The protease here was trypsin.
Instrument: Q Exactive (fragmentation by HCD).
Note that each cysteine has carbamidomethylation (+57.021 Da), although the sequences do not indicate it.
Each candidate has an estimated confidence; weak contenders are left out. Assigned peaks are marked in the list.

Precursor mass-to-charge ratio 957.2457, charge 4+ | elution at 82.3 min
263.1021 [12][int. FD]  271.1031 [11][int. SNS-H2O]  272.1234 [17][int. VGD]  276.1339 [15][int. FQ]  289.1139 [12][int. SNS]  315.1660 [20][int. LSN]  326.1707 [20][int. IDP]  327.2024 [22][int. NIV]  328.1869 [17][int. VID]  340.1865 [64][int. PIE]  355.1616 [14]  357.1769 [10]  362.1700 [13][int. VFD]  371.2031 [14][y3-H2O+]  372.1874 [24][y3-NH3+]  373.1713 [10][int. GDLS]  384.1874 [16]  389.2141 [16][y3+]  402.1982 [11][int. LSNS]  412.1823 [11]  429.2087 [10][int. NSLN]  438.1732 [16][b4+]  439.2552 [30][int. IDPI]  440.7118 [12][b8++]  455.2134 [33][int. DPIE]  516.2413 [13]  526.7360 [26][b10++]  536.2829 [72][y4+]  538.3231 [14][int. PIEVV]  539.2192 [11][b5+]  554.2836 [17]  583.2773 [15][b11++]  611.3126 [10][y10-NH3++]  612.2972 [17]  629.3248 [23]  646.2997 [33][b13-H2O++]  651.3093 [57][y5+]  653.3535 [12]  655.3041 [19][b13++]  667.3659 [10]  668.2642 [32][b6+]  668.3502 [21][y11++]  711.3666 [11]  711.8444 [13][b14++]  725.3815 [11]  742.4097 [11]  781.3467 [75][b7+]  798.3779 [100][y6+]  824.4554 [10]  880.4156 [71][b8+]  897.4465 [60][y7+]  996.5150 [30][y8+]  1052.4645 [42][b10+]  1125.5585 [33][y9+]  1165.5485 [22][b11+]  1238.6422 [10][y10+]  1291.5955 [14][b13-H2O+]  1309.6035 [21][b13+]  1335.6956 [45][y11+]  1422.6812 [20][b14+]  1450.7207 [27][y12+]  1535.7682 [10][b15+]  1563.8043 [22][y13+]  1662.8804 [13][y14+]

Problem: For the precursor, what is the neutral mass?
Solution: 3824.954 Da, which is the difference m/z − 1.00728 multiplied by 4.

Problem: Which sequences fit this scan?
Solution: ANHDTELVGDLSGILSNSLNIVIDPIEVVFDFQNK
Match confidence: confident
Competing matches: none in contention